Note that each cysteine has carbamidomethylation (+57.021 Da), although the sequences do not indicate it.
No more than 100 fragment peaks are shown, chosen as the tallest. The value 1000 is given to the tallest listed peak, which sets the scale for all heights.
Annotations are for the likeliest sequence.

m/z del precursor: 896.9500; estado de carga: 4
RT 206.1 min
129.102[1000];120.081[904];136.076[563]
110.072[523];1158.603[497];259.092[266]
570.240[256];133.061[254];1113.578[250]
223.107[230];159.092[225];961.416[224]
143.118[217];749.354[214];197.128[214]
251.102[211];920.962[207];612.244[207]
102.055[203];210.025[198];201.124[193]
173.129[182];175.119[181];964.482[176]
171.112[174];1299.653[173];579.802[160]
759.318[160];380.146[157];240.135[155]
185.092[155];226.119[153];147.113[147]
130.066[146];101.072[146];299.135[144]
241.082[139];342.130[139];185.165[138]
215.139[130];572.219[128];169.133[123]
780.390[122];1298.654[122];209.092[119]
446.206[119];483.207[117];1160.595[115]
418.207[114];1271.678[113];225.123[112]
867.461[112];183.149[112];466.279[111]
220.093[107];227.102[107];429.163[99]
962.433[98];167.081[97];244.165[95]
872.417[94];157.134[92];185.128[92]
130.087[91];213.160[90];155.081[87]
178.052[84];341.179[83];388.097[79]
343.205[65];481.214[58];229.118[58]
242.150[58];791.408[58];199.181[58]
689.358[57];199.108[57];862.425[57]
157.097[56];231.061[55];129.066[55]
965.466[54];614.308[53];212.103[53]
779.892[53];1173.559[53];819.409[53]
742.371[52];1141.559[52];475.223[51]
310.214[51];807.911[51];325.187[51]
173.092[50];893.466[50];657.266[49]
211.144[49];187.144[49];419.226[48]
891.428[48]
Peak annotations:
147.113 → y1 +K
466.279 → y3 +RY
867.461 → y7
1158.603 → y10 +PGH
579.802 → y10++
1271.678 → y11 +I
807.911 → y14++ +DLD
920.962 → y16++ +PE
614.308 → y16+++
964.482 → y17++ +S
862.425 → y23+++
225.123 → b2 +[Gln->pyro-Glu]-QL
483.207 → b4 +EE
612.244 → b5 +E
759.318 → b6 +F
872.417 → b7 +L
1113.578 → b9 +KI
779.892 → b13++
129.102 → y1-H2O
130.087 → y1-NH3
1141.559 → y10-NH3
197.128 → a2
299.135 → int PSN
342.130 → int PED
429.163 → int SPED
570.240 → int PEDLD
101.072 → Q immonium
102.055 → E immonium
110.072 → H immonium
120.081 → F immonium
136.076 → Y immonium
Rank 1: [Gln->pyro-Glu]-QLEEEFLKIPSNFVSPEDLDIPGHASKDRYK
How sure: 0.99
Precursor mass error: -3.5 ppm
Cleavages seen: 16 of 30
From protein: Tyrosine-protein phosphatase non-receptor type 7 (PTPN7, P35236)
Location: 96-126
Taxon: Homo sapiens
Order not fixed by the main ion series: Q1-L2, P10-F13, P16-E17, D18-D20, P22-H24, A25-D28, R29-Y30

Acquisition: Derived from Homo sapiens. Experimental condition: material: peripheral blood mononuclear cells; treatment: inflammatory stimulation; extract: cytoplasmic protein fraction; method: Q Exactive, shotgun LC-MS/MS. Proteolysis: trypsin. The fragments were produced by HCD.